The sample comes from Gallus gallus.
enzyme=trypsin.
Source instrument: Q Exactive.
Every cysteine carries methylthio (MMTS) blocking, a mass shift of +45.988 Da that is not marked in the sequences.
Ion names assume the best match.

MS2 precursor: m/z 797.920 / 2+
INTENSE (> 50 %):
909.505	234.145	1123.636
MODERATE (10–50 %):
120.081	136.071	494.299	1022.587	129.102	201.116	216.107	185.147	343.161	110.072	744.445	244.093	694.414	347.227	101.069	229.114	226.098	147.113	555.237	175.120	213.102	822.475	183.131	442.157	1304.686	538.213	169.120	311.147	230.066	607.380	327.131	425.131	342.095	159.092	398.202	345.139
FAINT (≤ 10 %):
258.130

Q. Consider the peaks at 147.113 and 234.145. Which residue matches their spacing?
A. The separation is 87.032, consistent with serine (S) at residue mass 87.032.

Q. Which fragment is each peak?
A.
147.11,y1
234.15,y2
347.23,y3
494.30,y4
607.38,y5
694.41,y6
822.48,y7
909.51,y8
1022.59,y9
1123.64,y10
343.16,b3
129.10,y1-H2O
555.24,b5-H2O
244.09,internal NE
327.13,internal NET-H2O
345.14,internal NET
120.08,imm F

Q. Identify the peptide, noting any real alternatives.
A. IDNETLSQSLFLSK
Match probability: 99%

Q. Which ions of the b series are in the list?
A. b3.

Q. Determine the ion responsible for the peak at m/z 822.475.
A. m/z 822.475 = y7; the last 7 residues (QSLFLSK), charge 1+.

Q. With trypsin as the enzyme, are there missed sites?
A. No.

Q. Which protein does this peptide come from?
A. Poly [ADP-ribose] polymerase (A0A8V0ZUP5), residues 648 to 661.